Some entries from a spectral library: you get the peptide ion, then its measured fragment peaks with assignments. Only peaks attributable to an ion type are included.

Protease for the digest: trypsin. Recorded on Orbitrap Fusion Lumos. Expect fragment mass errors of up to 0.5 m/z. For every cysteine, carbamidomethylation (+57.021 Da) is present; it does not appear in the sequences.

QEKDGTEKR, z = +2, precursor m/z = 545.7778
<pre>
(175.1,32) y1
(230.1,8) a2
(240.1,34) b2-H2O
(285.3,3) y2-H2O
(303.2,39) y2
(353.2,5) y6++
(368.2,8) b3-H2O
(417.3,9) y7++
(432.3,6) y3
(481.8,4) y8++
(483.2,5) b4-H2O
(484.2,13) b4-NH3
(533.4,4) y4
(537.0,100) p-H2O++
(590.3,60) y5
(687.3,5) y6-H2O
(688.3,6) y6-NH3
(705.4,43) y6
(770.3,4) b7-H2O
(833.4,37) y7
(898.4,2) b8-H2O
</pre>
Posterior probability: 99%